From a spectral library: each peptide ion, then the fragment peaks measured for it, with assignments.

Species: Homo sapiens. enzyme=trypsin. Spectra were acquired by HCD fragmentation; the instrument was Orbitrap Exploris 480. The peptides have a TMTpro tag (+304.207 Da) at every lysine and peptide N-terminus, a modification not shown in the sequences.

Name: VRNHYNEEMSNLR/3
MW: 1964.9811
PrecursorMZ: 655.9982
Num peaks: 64
110.0713 80 imm H
112.0870 31 imm R-NH3
115.0867 9
116.0705 9
136.0619 24
136.0757 34 imm Y
157.1085 10 y(1)-H2O
158.0926 21 y(1)-NH3
175.1190 100 y(1)
200.1395 10
226.6698 9
230.1698 45
233.1806 8
281.7432 8
303.1772 10
305.2143 31 intact tag
323.2245 15
357.0937 12
376.2875 9 a(1)
383.7351 8
388.2887 15
392.2469 9
406.2451 10 b(4) 2+
436.2549 12
451.3197 26
454.0043 8
544.7930 8
548.8930 9
587.3863 9
620.3191 24 y(5)
623.3958 36
623.8959 38
624.3989 52
657.6606 9
668.1225 8
673.8419 20 b(8) 2+
749.3613 21 y(6)
895.4218 12
897.4243 16
902.9307 11
903.4306 23
904.9349 17
905.9358 33
906.4358 46
975.4182 11 y(8)-NH3
992.4473 28 y(8)
1006.2687 8
1017.6304 17
1074.6498 10
1083.7361 9
1087.6616 11
1088.6533 13
1089.6656 38
1091.6716 83
1093.6716 37
1138.5609 9
1154.6732 8
1155.5093 22 y(9)
1155.6687 14
1157.6675 15
1258.4651 10
1292.5710 18 y(10)
1406.6145 16 y(11)
1712.8920 9
Chance of being right: 0.99

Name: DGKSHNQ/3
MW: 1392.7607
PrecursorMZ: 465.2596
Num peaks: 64
110.0714 100 imm H
112.0871 8
113.0709 4
115.0867 6
116.0344 3
116.0707 3
136.0759 8
147.0766 9 y(1)
148.0607 17
158.0927 5
159.0765 5
171.1131 3
175.1191 22
179.0927 3
181.0973 3
185.0558 4
197.1033 5
199.0712 4
202.0824 6
217.0819 4
225.0984 5
226.0824 5
227.0663 7
230.1703 9
233.1806 4
235.0924 10
244.0928 8 y(2)-NH3
251.0687 3
252.1096 4
261.1192 7 y(2)
286.1510 4
303.1776 15
305.2146 22 intact tag
323.2253 4
369.2257 5
376.2521 3
386.2146 9
388.2883 14
390.2100 4
398.1798 3 y(3)
420.2415 9 b(1)
429.2571 14
432.7458 6
441.2887 7
455.2866 18 b(3) 2+
457.2520 16
476.2794 3
484.8048 14
489.7971 9 b(4)-H2O 2+
490.3325 3
493.2953 3
494.2896 4
498.3023 3
498.8021 34 b(4) 2+
516.3480 3
530.3339 8
536.3365 4
544.3306 9
553.3362 5
565.8531 3
672.3801 3
768.3658 2
773.4429 4
775.4812 3
Chance of being right: 0.98

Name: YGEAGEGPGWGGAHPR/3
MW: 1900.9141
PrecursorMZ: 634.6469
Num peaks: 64
110.0714 90 imm H
112.0870 15 imm R-NH3
115.0868 5
116.0708 6
136.0759 16 imm Y
155.0816 26 internal GP
158.0926 8 y(1)-NH3
159.0918 68 imm W
173.1499 6
175.1191 62 y(1)
187.0713 20 internal GE
212.1028 17 internal GPG
230.1703 26
232.1768 6
233.1806 9
243.1089 7
244.0928 9 internal GEG
255.1454 13 y(2)-NH3
272.1718 49 y(2)
295.1514 14
297.6596 8 y(6) 2+
305.2151 18 intact tag
323.1467 19 internal GGAH
323.2255 11
342.0831 9
375.2350 16
382.1852 8 y(7)-NH3 2+
388.2881 8
392.2039 6 y(3)-NH3
398.0406 7
409.2302 11 y(3)
427.2094 5
427.6946 6
440.2833 8 a(1)
447.3246 6
451.3199 18
468.2771 17 b(1)
525.2982 19 b(2)
537.2897 15 y(5)
548.7455 6
576.2461 7
577.2837 12 y(6)-NH3
594.3103 100 y(6)
603.3432 13
604.2396 13
626.3471 11 a(3)
654.3409 57 b(3)
717.3224 17
725.3773 26 b(4)
780.3904 38 y(7)
782.3997 31 b(5)
831.4512 6
837.4108 46 y(8)
883.4465 7 a(6)
911.4411 16 b(6)
934.4634 25 y(9)
968.4655 21 b(7)
991.4830 15 y(10)
1044.5414 7
1045.5492 10
1049.5713 7
1050.5601 11
1112.5814 9
1113.5819 15
Chance of being right: 0.99

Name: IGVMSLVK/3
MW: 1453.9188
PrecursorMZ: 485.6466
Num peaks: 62
110.0715 5
111.8084 2
120.0809 17
145.3718 2
155.5947 2
169.0973 3
171.8903 2
173.1288 17 internal SL-CO
175.1194 3
179.1702 4
185.1649 5
187.3252 2
201.0695 11 internal MS-H2O
201.1238 4 internal SL
219.0806 3 internal MS
226.3867 2
226.6683 4
227.9035 2
228.9123 4
230.1699 15
232.1120 3
233.1806 7
240.9662 4
270.9225 3
272.9386 4
287.8584 3
299.8420 3
305.2141 21 intact tag
305.5027 3
388.2878 7
390.3051 14 a(1)
404.2831 6
418.2987 38 b(1)
434.2934 3 y(1)-NH3
450.3170 5
451.3199 100 y(1)
474.3180 5
475.3198 80 b(2)
501.3360 7
519.3456 15
532.3417 4
532.8519 11
546.3925 29 a(3)
550.3885 48 y(2)
574.3879 83 b(3)
580.3632 7
604.4359 3
606.3824 3
614.4205 4
631.4083 3
632.4295 11
646.4083 5
663.4717 5 y(3)
705.4280 26 b(4)
755.2053 3
763.4722 3
764.4697 6 a(5)
774.4496 29 b(5)-H2O
792.4601 26 b(5)
877.5505 3
887.5340 3 b(6)-H2O
1258.4786 2
Chance of being right: 0.99

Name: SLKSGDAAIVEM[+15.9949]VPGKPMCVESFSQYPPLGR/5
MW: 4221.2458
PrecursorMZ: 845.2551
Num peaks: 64
110.0714 5
120.0808 11 imm F
136.0758 12 imm Y
159.0918 10
175.1191 12 y(1)
216.0981 4
229.1184 4
230.1703 13
232.1405 4 y(2)
233.1801 6
266.1502 5
277.0853 4
304.1614 6
305.2145 15 intact tag
362.2359 7
388.2879 10
404.2832 8
433.2730 28
442.2772 6 y(4)
446.9333 5
451.3197 12
469.3201 6 b(3) 2+
488.3155 6
505.3307 4 b(2)
516.3101 32
530.2569 35
538.3527 6
539.3303 26 y(5)
580.3079 100
581.3621 4
587.3835 14 internal PGK
598.8601 17 b(6) 2+
619.3730 13
634.3787 18 b(7) 2+
655.8987 6
669.3948 7
669.8972 62 b(8) 2+
677.3612 13
680.4311 5
702.3939 10 y(6)
704.4628 9
712.4429 4
726.4395 39 b(9) 2+
732.4568 40
732.5029 4
746.4187 11
753.4578 34
766.4067 5
775.9746 11 b(10) 2+
781.4525 62
817.4557 59
817.5485 4
840.4948 12 b(11) 2+
851.4866 4
908.5402 5
909.5457 5
914.0109 6 b(12) 2+
917.4813 6 y(8)
977.5630 4
978.5651 7
1077.6305 5
1149.0902 13 y(18) 2+
1151.5804 5 y(10)
1710.8008 6 y(15)
Chance of being right: 0.99